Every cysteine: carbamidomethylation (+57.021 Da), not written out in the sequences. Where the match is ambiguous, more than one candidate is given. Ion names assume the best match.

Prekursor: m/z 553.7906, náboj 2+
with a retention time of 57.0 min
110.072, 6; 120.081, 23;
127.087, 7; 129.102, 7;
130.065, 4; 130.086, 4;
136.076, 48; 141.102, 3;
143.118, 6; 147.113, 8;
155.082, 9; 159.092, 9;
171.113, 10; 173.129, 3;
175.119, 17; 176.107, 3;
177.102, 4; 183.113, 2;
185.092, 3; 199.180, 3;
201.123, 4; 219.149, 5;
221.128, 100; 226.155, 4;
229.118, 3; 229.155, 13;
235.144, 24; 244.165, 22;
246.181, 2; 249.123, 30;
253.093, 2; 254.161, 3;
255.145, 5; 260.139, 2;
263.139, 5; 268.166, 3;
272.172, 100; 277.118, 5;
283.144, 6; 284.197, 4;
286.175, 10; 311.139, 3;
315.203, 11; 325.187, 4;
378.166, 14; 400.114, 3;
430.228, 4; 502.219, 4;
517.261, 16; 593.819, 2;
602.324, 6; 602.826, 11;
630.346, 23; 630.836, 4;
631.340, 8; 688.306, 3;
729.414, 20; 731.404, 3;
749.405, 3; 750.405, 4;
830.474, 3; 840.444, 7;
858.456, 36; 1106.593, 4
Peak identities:
147.113 → y1 +K
244.165 → y2 +P
315.203 → y3 +A
430.228 → y4 +D
517.261 → y5 +S
630.346 → y6 +I
729.414 → y7 +V
858.456 → y8 +E
249.123 → b2 +TF
378.166 → b3 +E
129.102 → y1-H2O
130.086 → y1-NH3
226.155 → y2-H2O
840.444 → y8-H2O
221.128 → a2
173.129 → IS-CO internal
183.113 → IS-H2O internal
201.123 → IS internal
229.118 → EV internal
277.118 → FE internal
120.081 → Imm-F
Best candidate: TFEVISDAPK
Confidence in the match: confident
Modified residues: none
Molecular formula: C50H79N11O17
Matched intensity: 48%
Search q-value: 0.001
Residues whose order the peaks leave open: T1-F2

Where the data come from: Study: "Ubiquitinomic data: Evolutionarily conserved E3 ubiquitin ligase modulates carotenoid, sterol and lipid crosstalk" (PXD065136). Sample organism: Phaffia rhodozyma. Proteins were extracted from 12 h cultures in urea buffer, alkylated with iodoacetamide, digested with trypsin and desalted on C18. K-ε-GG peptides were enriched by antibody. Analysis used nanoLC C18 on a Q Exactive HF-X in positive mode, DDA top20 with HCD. Conditions of this sample: strain: CBS 6938; genotype: wild type; material: cells; time: 12 h culture; extract: K-ε-GG ubiquitin remnant peptide enrichment. For digestion, trypsin was used. Fragmentation: HCD; instrument: Q Exactive HF-X.